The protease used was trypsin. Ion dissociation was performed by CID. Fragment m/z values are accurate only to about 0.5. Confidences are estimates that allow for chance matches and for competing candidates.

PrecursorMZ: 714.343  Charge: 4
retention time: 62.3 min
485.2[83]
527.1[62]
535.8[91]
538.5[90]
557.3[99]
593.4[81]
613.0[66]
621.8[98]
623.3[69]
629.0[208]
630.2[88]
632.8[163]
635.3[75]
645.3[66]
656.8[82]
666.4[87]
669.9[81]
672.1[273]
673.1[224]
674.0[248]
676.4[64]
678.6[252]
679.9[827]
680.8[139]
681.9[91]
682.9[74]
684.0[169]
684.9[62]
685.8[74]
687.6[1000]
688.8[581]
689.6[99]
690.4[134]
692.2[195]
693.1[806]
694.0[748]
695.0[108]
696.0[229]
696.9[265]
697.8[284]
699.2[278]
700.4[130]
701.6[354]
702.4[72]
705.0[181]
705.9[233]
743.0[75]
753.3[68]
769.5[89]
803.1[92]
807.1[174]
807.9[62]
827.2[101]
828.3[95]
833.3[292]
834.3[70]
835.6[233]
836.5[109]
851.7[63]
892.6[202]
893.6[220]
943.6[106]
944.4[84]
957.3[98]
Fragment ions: y6 (701.6) | y15++ (807.1) | y16++ +G (835.6) | y18++ +TD (943.6) | b7++ (485.2) | b8++ +T (535.8) | b9++ +D (593.4) | b10++ +G (621.8) | y6 isotope (702.4)
Putative peptide: [Carbamidomethyl]-NWRDPDQTDGPGLGYLSSHIANVER (0.45); or NWRD[Carbamidomethyl]PDQTDGPGLGYLSSHIANVER (0.10); or NWRDPD[Carbamidomethyl]QTDGPGLGYLSSHIANVER (0.05)